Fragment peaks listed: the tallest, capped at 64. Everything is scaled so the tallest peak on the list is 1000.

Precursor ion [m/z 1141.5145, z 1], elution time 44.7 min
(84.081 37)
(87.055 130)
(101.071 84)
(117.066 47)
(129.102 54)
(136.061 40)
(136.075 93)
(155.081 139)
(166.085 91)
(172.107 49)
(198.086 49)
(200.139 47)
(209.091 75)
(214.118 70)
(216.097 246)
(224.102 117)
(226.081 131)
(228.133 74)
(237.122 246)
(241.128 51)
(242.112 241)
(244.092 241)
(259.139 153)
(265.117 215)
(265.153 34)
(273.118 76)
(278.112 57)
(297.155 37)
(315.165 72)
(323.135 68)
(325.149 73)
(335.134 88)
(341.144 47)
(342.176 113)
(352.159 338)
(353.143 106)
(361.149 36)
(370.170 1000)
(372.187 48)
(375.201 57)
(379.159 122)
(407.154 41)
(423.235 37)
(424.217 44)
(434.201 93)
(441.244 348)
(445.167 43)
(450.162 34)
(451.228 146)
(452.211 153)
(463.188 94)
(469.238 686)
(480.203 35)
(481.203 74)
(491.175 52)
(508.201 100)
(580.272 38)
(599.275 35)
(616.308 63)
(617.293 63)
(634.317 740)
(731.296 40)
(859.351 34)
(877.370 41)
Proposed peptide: TYNEPGSQVF
Est. probability: 0.99
Other possibilities: n/a
Mods: none
Theoretical neutral mass: 1140.5088 Da
Mass error: -1.3 ppm
Share of listed intensity explained: 57%
From protein: Protein polybromo-1 (PBRM1, Q86U86)
Protein positions: 261-270
Neutral mass: 1140.507 Da
Assignments: int. PGSQ 370.170, y_6 634.317, int. PGSQV 469.238, a_2 237.122, int. PGS 242.112, b_2 265.117, immonium N 87.055, b_3 379.159, int. PGS-H2O 224.102, b_4 508.201, immonium Y 136.075, y_1 166.085, immonium Q 101.071, int. GSQ 273.118, int. SQV 315.165, int. NEP-H2O 323.135, y_6-NH3 617.293, y_6-H2O 616.308, y_3-H2O 375.201, int. GSQV 372.187, int. NEP 341.144, b_8 877.370, int. YNE 407.154, b_7-H2O 731.296, int. SQV-H2O 297.155, a_4 480.203, y_2 265.153, b_8-H2O 859.351

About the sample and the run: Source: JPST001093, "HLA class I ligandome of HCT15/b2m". Sampled organism(s): Homo sapiens. These are peptides measured without any protease digest. The data come from Q Exactive.